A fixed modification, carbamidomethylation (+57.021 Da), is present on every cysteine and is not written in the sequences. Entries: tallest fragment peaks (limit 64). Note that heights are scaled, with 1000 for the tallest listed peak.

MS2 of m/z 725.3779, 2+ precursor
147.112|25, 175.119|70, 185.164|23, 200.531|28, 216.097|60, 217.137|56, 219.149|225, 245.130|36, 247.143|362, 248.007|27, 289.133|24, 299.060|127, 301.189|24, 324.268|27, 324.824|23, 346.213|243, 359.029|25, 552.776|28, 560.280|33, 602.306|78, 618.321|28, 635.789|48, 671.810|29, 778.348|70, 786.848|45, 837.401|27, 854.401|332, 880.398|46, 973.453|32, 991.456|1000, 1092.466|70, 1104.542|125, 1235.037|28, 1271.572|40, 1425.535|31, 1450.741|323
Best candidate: FVVIHESYTQAR
Probability correct: 90%
Alternative assignments: nothing close
PTMs: none
Molecular formula: C66H100N18O19
Monoisotopic mass: 1448.7412 Da
Intensity explained: 65%
Bonds covered: 5 of 11
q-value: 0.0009
Neutral mass: 1448.741 Da
Identified fragments:
147.112|25 [?], 175.119|70 [y_1], 185.164|23 [?], 200.531|28 [?], 216.097|60 [?], 217.137|56 [?], 219.149|225 [a_2], 245.130|36 [?], 247.143|362 [b_2], 248.007|27 [?], 289.133|24 [?], 299.060|127 [?], 301.189|24 [?], 324.268|27 [?], 324.824|23 [?], 346.213|243 [b_3], 359.029|25 [?], 552.776|28 [y_9++], 560.280|33 [?], 602.306|78 [y_10++], 618.321|28 [?], 635.789|48 [?], 671.810|29 [?], 778.348|70 [?], 786.848|45 [?], 837.401|27 [?], 854.401|332 [y_7], 880.398|46 [?], 973.453|32 [y_8-H2O], 991.456|1000 [y_8], 1092.466|70 [?], 1104.542|125 [y_9], 1235.037|28 [?], 1271.572|40 [?], 1425.535|31 [?], 1450.741|323 [?]

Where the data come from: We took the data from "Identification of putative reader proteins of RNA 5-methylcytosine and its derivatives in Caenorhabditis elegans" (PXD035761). organism=Caenorhabditis elegans. Protease used: trypsin. Mass spectrometer: Q Exactive. Where isotope peaks gave a fragment's charge, it was converted to its singly charged m/z.